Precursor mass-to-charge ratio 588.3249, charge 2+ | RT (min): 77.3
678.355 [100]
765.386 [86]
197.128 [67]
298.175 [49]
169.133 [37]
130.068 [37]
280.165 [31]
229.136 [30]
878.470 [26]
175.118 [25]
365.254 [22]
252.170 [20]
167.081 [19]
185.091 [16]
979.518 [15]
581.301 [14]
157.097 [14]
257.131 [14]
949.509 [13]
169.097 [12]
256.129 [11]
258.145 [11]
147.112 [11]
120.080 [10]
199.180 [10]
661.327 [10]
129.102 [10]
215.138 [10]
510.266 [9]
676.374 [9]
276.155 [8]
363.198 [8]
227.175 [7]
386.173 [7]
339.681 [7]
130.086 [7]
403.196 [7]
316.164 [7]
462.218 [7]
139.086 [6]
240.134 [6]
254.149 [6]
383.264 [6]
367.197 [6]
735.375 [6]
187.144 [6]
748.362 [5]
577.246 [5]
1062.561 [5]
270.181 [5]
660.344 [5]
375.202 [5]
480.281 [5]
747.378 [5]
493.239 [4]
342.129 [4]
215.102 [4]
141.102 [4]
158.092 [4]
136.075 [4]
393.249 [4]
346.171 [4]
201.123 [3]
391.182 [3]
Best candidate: [+26.0157]-LGTLSPAFSTR
Match probability: 85%
Also possible: anything else 15%
PTMs: an acetaldehyde adduct on the N-terminus
Precursor error: +0.5 ppm
Matched intensity: 69%
Backbone bonds with an ion: 8 of 10
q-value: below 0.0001
From protein: Staphylococcal nuclease domain-containing protein 1 (SND1, Q7KZF4)
Location: 777-787
Protein's organism: Homo sapiens
Measured neutral mass: 1174.635 Da
Order taken from the database: L1-G2, S9-T10
Explained peaks: 120.080 imm F, 141.102 int(PA-CO), 157.097 int(SP-CO), 158.092 y1-NH3, 167.081 int(SP-H2O), 169.097 int(PA), 169.133 a2, 175.118 y1, 185.091 int(SP), 187.144 int(TL-CO), 197.128 b2, 201.123 int(LS), 215.138 int(TL), 256.129 int(SPA), 270.181 a3, 280.165 b3-H2O, 298.175 b3, 316.164 int(PAF), 339.681 y6^2, 346.171 y3-NH3, 363.198 y3, 393.249 b4-H2O, 403.196 int(SPAF), 480.281 b5-H2O, 493.239 y4-NH3, 510.266 y4, 581.301 y5, 660.344 y6-H2O, 661.327 y6-NH3, 678.355 y6, 747.378 y7-H2O, 748.362 y7-NH3, 765.386 y7, 878.470 y8, 979.518 y9

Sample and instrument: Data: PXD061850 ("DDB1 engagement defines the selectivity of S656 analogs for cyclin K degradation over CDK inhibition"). The origin of the sample is Homo sapiens. Sample conditions: strain: OCI-AML5; material: cells. Proteins were cut into peptides with trypsin. Note that the data were acquired on Q Exactive HF with HCD fragmentation.